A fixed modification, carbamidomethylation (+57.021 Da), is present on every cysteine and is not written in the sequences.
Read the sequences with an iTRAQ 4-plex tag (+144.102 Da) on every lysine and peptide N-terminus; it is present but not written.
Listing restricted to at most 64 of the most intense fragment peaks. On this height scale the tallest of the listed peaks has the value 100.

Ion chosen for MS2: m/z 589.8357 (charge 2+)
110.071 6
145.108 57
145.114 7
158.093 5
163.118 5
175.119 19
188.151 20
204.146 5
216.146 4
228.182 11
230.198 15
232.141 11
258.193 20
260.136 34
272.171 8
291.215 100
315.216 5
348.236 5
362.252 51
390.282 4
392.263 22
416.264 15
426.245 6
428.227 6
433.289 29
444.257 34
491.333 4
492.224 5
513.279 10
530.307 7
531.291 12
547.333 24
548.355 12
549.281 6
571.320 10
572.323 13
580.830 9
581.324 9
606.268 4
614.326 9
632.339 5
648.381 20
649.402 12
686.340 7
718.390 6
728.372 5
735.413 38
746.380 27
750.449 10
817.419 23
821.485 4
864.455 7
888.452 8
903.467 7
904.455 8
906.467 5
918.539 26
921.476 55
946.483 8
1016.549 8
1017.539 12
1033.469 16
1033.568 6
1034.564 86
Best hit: LGESTNAAK (very strong, 99%)
Theoretical neutral mass: 1177.6546 Da; Backbone bonds with an ion: 8 of 8; Taxon: Mus musculus
Peaks accounted for: 291.215 [y1], 362.252 [y2], 433.289 [y3], 547.333 [y4], 648.381 [y5], 735.413 [y6], 864.455 [y7], 921.476 [y8], 258.193 [b1], 315.216 [b2], 444.257 [b3], 531.291 [b4], 632.339 [b5], 746.380 [b6], 817.419 [b7], 888.452 [b8], 530.307 [y4-NH3], 718.390 [y6-NH3], 903.467 [y8-H2O], 904.455 [y8-NH3], 426.245 [b3-H2O], 513.279 [b4-H2O], 614.326 [b5-H2O], 728.372 [b6-H2O], 230.198 [a1], 416.264 [a3], 580.830 [prec-H2O^2], 581.324 [prec-NH3^2], 145.108 [cleaved tag]

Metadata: The sample material stems from Mus musculus. Experimental condition: material: sperm; itraq mix: Cmtm4 knockout and wild type. Peptides were generated by digestion with trypsin. The data come from Q Exactive.